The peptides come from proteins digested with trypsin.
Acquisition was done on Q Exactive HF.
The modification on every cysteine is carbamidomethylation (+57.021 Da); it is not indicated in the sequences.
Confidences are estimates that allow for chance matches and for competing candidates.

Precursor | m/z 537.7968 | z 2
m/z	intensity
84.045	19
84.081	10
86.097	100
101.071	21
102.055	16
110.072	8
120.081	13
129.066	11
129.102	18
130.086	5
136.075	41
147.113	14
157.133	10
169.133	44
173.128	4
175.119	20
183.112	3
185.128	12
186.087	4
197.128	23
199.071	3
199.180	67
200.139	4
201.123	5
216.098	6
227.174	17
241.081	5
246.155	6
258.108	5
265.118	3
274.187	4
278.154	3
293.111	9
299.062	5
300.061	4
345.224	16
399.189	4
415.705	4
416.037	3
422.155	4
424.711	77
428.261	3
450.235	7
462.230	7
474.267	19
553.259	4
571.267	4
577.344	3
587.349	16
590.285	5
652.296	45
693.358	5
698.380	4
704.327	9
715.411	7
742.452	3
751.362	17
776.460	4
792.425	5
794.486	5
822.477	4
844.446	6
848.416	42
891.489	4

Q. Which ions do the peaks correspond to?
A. 147.113 y1, 278.154 y2, 450.235 y4, 652.296 y6, 751.362 y7, 848.416 y8, 424.711 y8++, 227.174 b2, 129.102 y1-H2O, 130.086 y1-NH3, 415.705 y8-H2O++, 199.180 a2, 169.133 internal-PV-CO, 197.128 internal-PV, 399.189 internal-PVSD, 571.267 internal-PVSDAT, 84.081 Imm-K-NH3, 86.097 Imm-L/I

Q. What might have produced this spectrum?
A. LIPVSDATMK
Assignment confidence: confident
Likely co-fragmented peptide: QVRPLLSLNQSEAR (3+, m/z 537.64): 175.119 y1, 246.155 y2, 462.230 y4, 590.285 y5, 704.327 y6, 794.486 b7